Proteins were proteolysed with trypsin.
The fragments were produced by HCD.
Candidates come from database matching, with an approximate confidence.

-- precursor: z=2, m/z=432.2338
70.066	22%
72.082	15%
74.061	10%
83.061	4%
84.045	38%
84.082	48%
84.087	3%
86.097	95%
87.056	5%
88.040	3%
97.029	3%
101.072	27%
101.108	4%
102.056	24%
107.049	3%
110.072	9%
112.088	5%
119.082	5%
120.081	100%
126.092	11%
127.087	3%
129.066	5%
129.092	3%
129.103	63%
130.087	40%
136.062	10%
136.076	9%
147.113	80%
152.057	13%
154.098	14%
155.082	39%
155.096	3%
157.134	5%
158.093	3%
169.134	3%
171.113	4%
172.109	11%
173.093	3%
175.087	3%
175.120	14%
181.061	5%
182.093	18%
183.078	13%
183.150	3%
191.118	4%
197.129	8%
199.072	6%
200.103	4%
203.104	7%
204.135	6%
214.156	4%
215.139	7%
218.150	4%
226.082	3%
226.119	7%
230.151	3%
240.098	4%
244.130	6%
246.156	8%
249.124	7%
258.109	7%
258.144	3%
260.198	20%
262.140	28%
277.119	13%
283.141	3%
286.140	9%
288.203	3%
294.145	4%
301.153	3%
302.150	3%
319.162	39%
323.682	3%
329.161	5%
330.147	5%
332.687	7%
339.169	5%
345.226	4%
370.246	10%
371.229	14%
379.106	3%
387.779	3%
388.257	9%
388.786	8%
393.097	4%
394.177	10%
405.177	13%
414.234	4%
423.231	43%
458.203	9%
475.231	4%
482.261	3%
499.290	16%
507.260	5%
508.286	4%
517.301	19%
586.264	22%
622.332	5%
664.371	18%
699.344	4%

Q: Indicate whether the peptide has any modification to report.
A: Negative.

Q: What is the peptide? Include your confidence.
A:
1. QAFEQIK: 99%

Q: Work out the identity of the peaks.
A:
imm(F): 120.081
imm(L/I): 86.097
y(1): 147.113
y(1)-H2O: 129.103
imm(K-NH3): 84.082
p-H2O^2: 423.231
y(1)-NH3: 130.087
imm(E-H2O): 84.045
a(1): 101.072
imm(E): 102.056
b(5)-H2O: 586.264
y(2): 260.198
y(4): 517.301
b(2)-H2O: 182.093
y(5): 664.371
y(4)-H2O: 499.290
y(3)-NH3: 371.229
int FE: 277.119
b(2)-NH3: 183.078
int FEQ: 405.177
a(2): 172.109
y(3)-H2O: 370.246
b(4)-H2O: 458.203
y(3): 388.257
int EQ: 258.109
int FE-CO: 249.124
y(5)^2: 332.687
b(3)-H2O: 329.161
b(3)-NH3: 330.147
int EQ-H2O: 240.098
b(2): 200.103
b(6)-H2O: 699.344
imm(K): 101.108
y(5)-H2O^2: 323.682

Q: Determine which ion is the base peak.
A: m/z 120.081 is imm(F): the immonium ion of phenylalanine.

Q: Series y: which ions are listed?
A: y1, y2, y3, y4 and y5.

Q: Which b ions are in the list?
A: b2.

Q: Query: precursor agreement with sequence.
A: The mass error is -2.1 ppm, as the calculated m/z is 432.2347.